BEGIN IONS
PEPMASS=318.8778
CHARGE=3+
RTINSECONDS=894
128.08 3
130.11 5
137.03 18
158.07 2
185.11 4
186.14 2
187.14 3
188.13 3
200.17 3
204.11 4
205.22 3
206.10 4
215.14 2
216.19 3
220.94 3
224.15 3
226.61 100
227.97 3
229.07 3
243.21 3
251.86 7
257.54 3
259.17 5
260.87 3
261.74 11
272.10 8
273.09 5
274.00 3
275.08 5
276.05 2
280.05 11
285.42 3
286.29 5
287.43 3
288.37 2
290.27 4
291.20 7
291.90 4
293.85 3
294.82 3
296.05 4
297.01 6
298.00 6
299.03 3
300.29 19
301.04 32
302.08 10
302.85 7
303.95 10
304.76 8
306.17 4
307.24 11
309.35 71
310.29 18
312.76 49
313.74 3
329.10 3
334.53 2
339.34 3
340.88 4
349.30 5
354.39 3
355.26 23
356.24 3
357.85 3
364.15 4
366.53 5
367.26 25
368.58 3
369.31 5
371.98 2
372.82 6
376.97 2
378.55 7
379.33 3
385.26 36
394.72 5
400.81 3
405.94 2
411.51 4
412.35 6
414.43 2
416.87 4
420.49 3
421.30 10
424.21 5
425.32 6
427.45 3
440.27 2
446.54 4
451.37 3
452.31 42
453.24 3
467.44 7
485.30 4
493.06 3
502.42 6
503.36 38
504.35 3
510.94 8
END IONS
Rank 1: R[+10.0083]ISK[+8.0142]PGLR[+10.0083], 0.99
Modifications: a heavy SILAC label on R1, a heavy SILAC label on K4 and a heavy SILAC label on R8; Elemental formula: C22[13C]18H75N5[15N]10O10; Monoisotopic mass: 953.6129 Da; Precursor mass error: -1.4 ppm; Explained intensity: 32%; Backbone bonds with an ion: 4 of 7; Species: Staphylococcus aureus; Neutral mass: 953.612 Da; Order not shown by the fragments: R1-S3, G6-L7
Annotation: 185.11 y1, 355.26 y3, 452.31 y4, 226.61 y4(2+), 367.26 b3, 503.36 b4, 301.04 b5(2+), 356.24 y3+i, 453.24 y4+i, 504.35 b4+i

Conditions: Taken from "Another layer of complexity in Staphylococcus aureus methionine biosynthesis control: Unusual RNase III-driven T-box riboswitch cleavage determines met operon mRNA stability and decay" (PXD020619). Sampled organism(s): Staphylococcus aureus subsp. aureus str. Newman. The peptides result from digestion with trypsin. Precursor fragmentation: CID. Low-resolution MS/MS; allow 0.5 m/z on fragment masses.